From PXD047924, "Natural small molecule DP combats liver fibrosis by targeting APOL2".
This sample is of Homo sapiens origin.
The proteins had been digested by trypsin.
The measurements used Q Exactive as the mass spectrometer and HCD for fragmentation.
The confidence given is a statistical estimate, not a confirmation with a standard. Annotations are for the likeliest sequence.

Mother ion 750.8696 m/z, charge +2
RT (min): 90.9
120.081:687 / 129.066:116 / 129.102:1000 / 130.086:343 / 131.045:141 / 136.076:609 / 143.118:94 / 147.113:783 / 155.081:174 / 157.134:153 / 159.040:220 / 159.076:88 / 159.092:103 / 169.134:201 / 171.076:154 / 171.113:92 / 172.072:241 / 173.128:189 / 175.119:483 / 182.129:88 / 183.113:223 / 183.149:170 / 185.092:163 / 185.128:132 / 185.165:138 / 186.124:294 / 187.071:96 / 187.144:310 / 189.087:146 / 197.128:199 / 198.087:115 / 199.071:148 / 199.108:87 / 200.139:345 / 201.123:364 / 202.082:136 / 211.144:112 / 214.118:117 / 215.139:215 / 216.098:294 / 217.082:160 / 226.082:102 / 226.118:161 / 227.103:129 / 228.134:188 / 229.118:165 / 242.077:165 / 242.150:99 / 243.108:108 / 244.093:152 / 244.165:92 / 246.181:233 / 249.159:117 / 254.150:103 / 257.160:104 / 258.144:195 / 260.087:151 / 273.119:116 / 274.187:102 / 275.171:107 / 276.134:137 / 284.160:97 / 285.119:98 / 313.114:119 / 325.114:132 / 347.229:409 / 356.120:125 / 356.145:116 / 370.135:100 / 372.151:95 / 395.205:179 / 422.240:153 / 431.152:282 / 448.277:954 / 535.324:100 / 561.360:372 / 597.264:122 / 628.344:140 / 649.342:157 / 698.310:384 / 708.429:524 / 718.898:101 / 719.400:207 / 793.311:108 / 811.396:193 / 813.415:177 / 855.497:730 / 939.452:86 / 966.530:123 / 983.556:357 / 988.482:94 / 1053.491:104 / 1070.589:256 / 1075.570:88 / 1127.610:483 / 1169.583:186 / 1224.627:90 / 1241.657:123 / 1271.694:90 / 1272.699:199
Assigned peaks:
147.113 y1 +K
246.181 y2 +V
347.229 y3 +T
448.277 y4 +T
561.360 y5 +I
708.429 y6 +F
855.497 y7 +F
983.556 y8 +Q
1070.589 y9 +S
1127.610 y10 +G
1241.657 y11 +N
159.040 b1 +(+43.01)-D
260.087 b2 +T
431.152 b4 +NG
793.311 b7 +SQF
129.102 y1-H2O
130.086 y1-NH3
966.530 y8-NH3
1224.627 y11-NH3
242.077 b2-H2O
356.120 b3-H2O
131.045 a1
273.119 TNG internal
120.081 Imm-F
Proposed sequence: (+43.01)-DTNGSQFFITTVK
Match probability: 85%
Elemental formula: C66H101N17O23
Mass error: -0.6 ppm
Share of listed intensity explained: 42%
Bonds covered: 12 of 12
Protein: Peptidyl-prolyl cis-trans isomerase B (PPIB, P23284)
Neutral mass: 1499.725 Da
Order not shown by the fragments: none